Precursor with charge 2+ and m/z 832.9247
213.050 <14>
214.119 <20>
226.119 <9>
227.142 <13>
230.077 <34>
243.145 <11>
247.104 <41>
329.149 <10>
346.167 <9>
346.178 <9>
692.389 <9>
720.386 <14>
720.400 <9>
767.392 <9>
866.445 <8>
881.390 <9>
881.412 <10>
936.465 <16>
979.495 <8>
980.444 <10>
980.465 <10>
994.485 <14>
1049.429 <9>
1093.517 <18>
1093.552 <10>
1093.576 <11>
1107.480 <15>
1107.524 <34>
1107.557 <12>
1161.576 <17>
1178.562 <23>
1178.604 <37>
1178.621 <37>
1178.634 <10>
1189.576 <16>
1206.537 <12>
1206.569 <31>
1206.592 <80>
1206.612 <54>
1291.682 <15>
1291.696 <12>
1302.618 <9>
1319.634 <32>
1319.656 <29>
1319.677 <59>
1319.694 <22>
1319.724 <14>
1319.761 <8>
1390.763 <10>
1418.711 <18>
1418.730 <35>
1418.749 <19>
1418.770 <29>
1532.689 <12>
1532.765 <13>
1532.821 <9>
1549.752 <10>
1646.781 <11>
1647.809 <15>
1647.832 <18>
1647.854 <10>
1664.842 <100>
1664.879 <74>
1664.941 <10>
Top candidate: [Acetyl]-ALNKNHSEGGGVIVNN
Probability: 95%
Other contenders: none in contention
Chemical formula: C69H113N23O25; Mass error: +4.2 ppm; Backbone bonds with an ion: 8 of 15; Organism: Homo sapiens; Order not fixed by the main ion series: A1-L2, N3-H6, S7-E8
Fragment annotation:
1664.842,precursor+
1206.592,b12+
1319.677,b13+
247.104,y2+
1178.604,a12+
1418.730,b14+
1107.524,b11+
230.077,y2-NH3+
1178.562,y12-H2O+
214.119,int(GGV)
1189.576,b12-NH3+
936.465,b8+
1291.682,a13+
720.386,b6+
227.142,b2+
1532.765,b15+
329.149,y3-NH3+
692.389,a6+
1302.618,b13-NH3+
346.167,y3+
767.392,y15-H2O++

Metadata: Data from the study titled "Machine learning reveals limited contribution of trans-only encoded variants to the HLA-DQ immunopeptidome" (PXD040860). Organism: Homo sapiens. Sample details: run type: fraction series; strain: IHW09090; material: HLA-homozygous B lymphoblastoid cells; medium: RPMI with 15% fetal bovine serum and sodium pyruvate; extract: HLA-DQ-bound peptides (SPVL3 antibody affinity eluate); fraction: RP-HPLC fraction 17. The experiment did not involve protease digestion of the sample. Mass spectrometer used: TripleTOF 5600.